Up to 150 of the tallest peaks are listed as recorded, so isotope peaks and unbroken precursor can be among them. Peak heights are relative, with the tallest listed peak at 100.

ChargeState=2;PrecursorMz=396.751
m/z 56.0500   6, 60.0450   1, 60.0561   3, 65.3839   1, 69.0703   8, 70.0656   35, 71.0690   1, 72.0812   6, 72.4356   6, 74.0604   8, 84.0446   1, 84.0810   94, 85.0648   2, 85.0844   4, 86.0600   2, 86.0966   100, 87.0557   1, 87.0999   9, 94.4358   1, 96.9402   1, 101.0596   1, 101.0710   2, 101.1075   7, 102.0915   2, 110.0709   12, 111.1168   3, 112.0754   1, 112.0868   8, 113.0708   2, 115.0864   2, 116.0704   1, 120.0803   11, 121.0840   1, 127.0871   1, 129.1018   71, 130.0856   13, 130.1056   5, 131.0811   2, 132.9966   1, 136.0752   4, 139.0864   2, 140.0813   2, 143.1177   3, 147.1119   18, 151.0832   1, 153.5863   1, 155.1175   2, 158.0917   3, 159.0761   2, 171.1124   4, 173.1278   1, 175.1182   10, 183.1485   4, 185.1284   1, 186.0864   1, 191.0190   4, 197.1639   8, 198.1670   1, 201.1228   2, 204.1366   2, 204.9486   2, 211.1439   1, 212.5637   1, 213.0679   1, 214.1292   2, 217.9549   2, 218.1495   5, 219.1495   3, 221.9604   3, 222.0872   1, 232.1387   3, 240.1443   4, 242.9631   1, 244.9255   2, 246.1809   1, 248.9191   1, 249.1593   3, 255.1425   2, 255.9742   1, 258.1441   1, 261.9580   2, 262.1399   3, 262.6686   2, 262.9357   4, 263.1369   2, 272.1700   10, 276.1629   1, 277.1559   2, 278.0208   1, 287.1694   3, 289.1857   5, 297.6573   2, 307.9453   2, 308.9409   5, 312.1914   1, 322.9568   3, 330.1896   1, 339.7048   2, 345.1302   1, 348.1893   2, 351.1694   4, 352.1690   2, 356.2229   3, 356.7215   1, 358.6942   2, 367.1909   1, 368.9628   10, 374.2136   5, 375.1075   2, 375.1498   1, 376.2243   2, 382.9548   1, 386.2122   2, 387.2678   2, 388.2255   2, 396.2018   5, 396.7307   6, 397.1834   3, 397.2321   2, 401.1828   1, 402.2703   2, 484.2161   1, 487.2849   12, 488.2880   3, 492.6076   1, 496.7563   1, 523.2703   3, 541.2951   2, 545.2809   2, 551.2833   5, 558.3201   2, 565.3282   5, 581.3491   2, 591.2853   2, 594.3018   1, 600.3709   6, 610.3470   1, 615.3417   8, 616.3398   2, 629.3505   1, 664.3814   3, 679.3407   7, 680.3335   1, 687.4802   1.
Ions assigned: 147.1119 y1 +K; 218.1495 y2 +A; 289.1857 y3 +A; 402.2703 y4 +L; 565.3282 y5 +Y; 129.1018 y1-H2O; 130.0856 y1-NH3; 201.1228 y2-NH3; 211.1439 b2-NH3; 487.2849 b4-NH3; 558.3201 b5-NH3; 101.1075 a1; 348.1893 internal-YLA; 376.2243 internal-VYL; 72.0812 Imm-V; 84.0810 Imm-K-NH3; 86.0966 Imm-L/I; 136.0752 Imm-Y; 85.0844 Imm-K-NH3 isotope; 87.0999 Imm-L/I isotope; 130.1056 y1-H2O isotope; 488.2880 b4-NH3 isotope
Sequence: KVYLAAK (0.98)
PTMs: none | Elemental formula: C38H65N9O9 | Bond coverage: 5 of 6 | From protein: RNA polymerase sigma factor SigA (rpoD, A0A0K2G9K6) | Residues: 325-331 | Taxon: Nitrospira moscoviensis | Order taken from the database: K1-V2

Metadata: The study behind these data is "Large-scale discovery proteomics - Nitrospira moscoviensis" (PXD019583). The analysed material came from Nitrospira moscoviensis. Sample details: run type: fraction series; strain: M-1; genome: NZ_CP011801.1; material: cells; medium: NOB mineral salts medium with nitrite; setting: membrane bioreactor, steady state; extract: soluble protein fraction, high pH reversed-phase fractionated; fraction: high pH fraction 3. Cleaved with trypsin. Instrument for these spectra: Q Exactive.